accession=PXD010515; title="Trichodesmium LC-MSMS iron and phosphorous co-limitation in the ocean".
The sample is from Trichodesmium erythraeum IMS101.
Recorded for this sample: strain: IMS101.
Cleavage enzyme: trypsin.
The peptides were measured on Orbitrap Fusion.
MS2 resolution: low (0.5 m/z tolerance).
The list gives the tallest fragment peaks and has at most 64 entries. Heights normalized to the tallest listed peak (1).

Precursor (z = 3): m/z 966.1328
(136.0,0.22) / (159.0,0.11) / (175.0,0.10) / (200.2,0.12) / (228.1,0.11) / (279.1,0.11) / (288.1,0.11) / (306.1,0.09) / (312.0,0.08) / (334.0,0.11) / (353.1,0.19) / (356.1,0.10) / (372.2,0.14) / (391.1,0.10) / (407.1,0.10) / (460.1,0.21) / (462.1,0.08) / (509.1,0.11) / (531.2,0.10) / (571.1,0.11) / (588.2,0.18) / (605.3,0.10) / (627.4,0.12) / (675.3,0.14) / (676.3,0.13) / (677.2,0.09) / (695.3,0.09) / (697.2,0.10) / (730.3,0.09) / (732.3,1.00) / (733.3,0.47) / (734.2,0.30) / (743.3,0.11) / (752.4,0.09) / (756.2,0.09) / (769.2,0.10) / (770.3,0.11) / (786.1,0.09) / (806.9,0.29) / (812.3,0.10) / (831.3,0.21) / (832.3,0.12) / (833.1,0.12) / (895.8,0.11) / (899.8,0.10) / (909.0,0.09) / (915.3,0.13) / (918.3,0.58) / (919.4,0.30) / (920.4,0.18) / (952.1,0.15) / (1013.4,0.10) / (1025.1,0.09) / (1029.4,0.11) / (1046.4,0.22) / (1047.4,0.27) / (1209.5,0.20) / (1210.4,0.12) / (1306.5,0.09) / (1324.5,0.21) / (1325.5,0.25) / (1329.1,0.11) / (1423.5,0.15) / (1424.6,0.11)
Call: WFQDLGNSGLNLQVDYQSVGSGAGVER [99%]
Mods: none
Molecular formula: C126H190N36O43
From protein: Phosphate-binding protein (Tery_3537, Q10YQ0)
Taxon: Trichodesmium erythraeum
Measured neutral mass: 2895.377 Da
Residues whose order the peaks leave open: W1-F2, D4-N11, L12-Q13, G24-E26
Fragment matches:
(136.0,0.22) imm Y / (159.0,0.11) imm W / (175.0,0.10) y1 / (200.2,0.12) ? / (228.1,0.11) ? / (279.1,0.11) ? / (288.1,0.11) ? / (306.1,0.09) a2 / (312.0,0.08) ? / (334.0,0.11) b2 / (353.1,0.19) ? / (356.1,0.10) ? / (372.2,0.14) ? / (391.1,0.10) ? / (407.1,0.10) ? / (460.1,0.21) y4 / (462.1,0.08) b3 / (509.1,0.11) ? / (531.2,0.10) y5 / (571.1,0.11) ? / (588.2,0.18) y6 / (605.3,0.10) y12++ / (627.4,0.12) ? / (675.3,0.14) y7 / (676.3,0.13) ? / (677.2,0.09) ? / (695.3,0.09) ? / (697.2,0.10) ? / (730.3,0.09) b6-NH3 / (732.3,1.00) y8 / (733.3,0.47) y8 isotope / (734.2,0.30) ? / (743.3,0.11) ? / (752.4,0.09) ? / (756.2,0.09) ? / (769.2,0.10) ? / (770.3,0.11) ? / (786.1,0.09) ? / (806.9,0.29) ? / (812.3,0.10) ? / (831.3,0.21) y9 / (832.3,0.12) y9 isotope / (833.1,0.12) y16++ / (895.8,0.11) ? / (899.8,0.10) ? / (909.0,0.09) ? / (915.3,0.13) ? / (918.3,0.58) y10 / (919.4,0.30) y10 isotope / (920.4,0.18) ? / (952.1,0.15) ? / (1013.4,0.10) ? / (1025.1,0.09) ? / (1029.4,0.11) y11-NH3 / (1046.4,0.22) y11 / (1047.4,0.27) ? / (1209.5,0.20) y12 / (1210.4,0.12) y12 isotope / (1306.5,0.09) y13-H2O / (1324.5,0.21) y13 / (1325.5,0.25) ? / (1329.1,0.11) ? / (1423.5,0.15) y14 / (1424.6,0.11) y14 isotope